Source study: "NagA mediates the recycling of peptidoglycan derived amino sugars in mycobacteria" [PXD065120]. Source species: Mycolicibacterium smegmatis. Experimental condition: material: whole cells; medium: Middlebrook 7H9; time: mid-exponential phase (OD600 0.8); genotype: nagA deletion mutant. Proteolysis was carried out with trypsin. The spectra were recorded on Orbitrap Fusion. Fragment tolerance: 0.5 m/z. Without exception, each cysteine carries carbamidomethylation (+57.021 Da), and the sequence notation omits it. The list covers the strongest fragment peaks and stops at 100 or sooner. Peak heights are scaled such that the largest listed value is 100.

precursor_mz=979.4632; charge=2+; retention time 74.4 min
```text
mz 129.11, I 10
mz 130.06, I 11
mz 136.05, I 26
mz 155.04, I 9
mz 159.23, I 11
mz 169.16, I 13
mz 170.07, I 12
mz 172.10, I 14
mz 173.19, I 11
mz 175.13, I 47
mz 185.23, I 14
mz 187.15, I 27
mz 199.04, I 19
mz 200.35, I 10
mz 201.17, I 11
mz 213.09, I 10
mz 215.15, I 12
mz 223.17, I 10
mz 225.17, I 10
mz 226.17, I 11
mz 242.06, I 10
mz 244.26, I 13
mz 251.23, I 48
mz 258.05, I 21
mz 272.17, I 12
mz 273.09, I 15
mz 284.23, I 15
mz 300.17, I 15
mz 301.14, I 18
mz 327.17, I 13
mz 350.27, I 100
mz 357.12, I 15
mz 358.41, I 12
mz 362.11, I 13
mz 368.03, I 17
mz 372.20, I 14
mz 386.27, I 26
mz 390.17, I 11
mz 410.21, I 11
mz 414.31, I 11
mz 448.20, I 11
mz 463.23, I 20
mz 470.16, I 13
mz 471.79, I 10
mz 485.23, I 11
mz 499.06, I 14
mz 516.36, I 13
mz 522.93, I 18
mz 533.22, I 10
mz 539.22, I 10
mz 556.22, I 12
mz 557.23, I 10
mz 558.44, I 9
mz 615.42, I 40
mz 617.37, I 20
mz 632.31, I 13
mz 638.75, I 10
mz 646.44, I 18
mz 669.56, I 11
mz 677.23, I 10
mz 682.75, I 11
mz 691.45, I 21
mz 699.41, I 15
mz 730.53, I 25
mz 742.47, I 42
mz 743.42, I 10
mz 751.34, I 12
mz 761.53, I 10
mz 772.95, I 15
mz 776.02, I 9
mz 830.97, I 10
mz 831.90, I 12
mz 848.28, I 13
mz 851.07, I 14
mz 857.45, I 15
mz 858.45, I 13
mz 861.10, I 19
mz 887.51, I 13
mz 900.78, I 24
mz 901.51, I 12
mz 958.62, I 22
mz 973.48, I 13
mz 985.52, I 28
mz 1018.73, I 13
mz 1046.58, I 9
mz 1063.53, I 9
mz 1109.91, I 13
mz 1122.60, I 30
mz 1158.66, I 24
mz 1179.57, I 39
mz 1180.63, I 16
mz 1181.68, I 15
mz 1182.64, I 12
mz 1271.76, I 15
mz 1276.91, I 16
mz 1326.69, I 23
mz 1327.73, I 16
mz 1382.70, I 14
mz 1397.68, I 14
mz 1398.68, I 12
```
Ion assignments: y1 +R (175.13), y6 (742.47), y7 +D (857.45), y8 +Q (985.52), y9 +H (1122.60), y10 +G (1179.57), y11 +F (1326.69), y12 +A (1397.68), y12++ (699.41), y13++ +F (772.95), b3 +GGG (172.10), b4 +E (301.14), b5 +L (414.31), b7 +FA (632.31), b10 +FGH (973.48), a4 (273.09), a5 (386.27), a6 (533.22), a8 (751.34), immonium Y (136.05), y6 13C (743.42), y10 13C (1180.63), y11 13C (1327.73), y12 13C (1398.68)
Interpretation: GGGELFAFGHQDGYALYR, almost certain, 99%
Monoisotopic mass: 1956.9119 Da; Error: -0.0 ppm; Share of listed intensity explained: 29%; Bond coverage: 11 of 17; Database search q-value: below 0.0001; Observed mass: 1956.912 Da; Residues the ladder does not order: G13-Y17